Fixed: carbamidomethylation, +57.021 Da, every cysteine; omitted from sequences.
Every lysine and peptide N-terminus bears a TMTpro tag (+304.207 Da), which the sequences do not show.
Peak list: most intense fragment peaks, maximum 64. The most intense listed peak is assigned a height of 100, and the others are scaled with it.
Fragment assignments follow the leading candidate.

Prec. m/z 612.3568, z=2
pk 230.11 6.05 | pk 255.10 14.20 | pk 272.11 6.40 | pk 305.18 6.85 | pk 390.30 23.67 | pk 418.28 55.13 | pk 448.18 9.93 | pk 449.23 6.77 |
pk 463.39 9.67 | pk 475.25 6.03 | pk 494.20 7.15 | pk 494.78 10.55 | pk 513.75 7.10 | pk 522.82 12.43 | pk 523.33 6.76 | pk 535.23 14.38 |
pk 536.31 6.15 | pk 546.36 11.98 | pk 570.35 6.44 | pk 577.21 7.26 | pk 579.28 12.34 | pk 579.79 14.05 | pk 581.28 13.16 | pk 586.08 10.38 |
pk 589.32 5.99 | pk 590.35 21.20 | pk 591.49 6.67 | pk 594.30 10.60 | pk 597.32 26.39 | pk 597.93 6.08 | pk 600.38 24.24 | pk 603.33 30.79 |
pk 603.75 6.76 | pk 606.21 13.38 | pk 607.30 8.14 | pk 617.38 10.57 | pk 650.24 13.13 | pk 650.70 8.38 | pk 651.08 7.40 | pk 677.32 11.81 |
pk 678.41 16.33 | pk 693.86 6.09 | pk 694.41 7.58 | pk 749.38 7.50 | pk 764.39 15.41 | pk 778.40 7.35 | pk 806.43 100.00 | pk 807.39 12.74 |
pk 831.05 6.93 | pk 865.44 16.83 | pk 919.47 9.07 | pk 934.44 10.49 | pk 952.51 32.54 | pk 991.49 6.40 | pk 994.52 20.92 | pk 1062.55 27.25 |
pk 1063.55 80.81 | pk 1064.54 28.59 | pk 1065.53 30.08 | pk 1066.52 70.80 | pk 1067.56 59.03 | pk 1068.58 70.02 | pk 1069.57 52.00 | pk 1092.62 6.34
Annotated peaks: 272.11 y2; 607.30 y5; 678.41 y6; 749.38 y7; 806.43 y8; 418.28 b1; 475.25 b2; 546.36 b3; 617.38 b4; 764.39 b5; 865.44 b6; 952.51 b7; 255.10 y2-NH3; 589.32 y5-H2O; 934.44 b7-H2O; 390.30 a1; 603.33 precursor-H2O++; 807.39 y8 iso1
Leading candidate: IGAAFTSPR
Posterior probability: 0.99
Mods: only the fixed ones; Chemical formula: C49[13C]7H91N13[15N]2O15; Calculated monoisotopic mass: 1222.6995 Da; Intensity explained: 32%; Cleavages seen: 7 of 8; Precursor neutral mass: 1222.699 Da; Order not shown by the fragments: P8-R9

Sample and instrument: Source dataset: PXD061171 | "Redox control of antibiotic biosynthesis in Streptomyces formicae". Sample from Streptomyces formicae. Sample details: material: whole-cell biomass; medium: SFM agar; time: 5 days growth. enzyme=trypsin. Acquisition details: instrument Orbitrap Eclipse, fragmentation CID. Fragment masses are of low resolution, good to about 0.5 m/z.